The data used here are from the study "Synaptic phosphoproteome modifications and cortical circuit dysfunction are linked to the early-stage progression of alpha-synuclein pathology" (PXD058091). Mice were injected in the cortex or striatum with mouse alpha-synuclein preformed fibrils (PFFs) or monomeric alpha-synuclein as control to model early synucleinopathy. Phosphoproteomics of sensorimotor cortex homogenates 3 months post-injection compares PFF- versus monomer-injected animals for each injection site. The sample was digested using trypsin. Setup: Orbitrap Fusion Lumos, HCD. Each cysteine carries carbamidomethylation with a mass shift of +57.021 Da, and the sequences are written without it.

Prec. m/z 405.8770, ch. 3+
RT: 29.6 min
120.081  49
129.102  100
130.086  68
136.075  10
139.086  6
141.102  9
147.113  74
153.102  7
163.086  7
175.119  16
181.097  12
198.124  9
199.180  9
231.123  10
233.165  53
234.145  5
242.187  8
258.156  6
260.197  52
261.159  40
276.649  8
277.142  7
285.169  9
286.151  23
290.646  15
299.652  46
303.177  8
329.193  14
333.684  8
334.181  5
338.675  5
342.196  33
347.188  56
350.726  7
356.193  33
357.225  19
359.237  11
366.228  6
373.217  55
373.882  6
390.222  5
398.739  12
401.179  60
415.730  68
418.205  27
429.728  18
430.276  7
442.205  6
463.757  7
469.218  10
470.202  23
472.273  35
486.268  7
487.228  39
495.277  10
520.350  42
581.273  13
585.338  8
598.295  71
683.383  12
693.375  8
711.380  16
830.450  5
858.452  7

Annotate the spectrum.
147.113,y1 +K
260.197,y2 +L
520.350,y4 +LF
286.151,b2 +RE
401.179,b3 +D
129.102,y1-H2O
130.086,y1-NH3
242.187,y2-H2O
359.237,y6-H3PO4^2
470.202,b4-H3PO4
598.295,b5-H3PO4
299.652,b5-H3PO4^2
711.380,b6-H3PO4
356.193,b6-H3PO4^2
858.452,b7-H3PO4
429.728,b7-H3PO4^2
486.268,b8-H3PO4^2
258.156,a2
373.217,precursor-H3PO4^3
233.165,int. LF-CO
261.159,int. LF
120.081,Imm-F

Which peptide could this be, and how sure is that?
REDS[Phospho]KLFLK (prob. 0.99)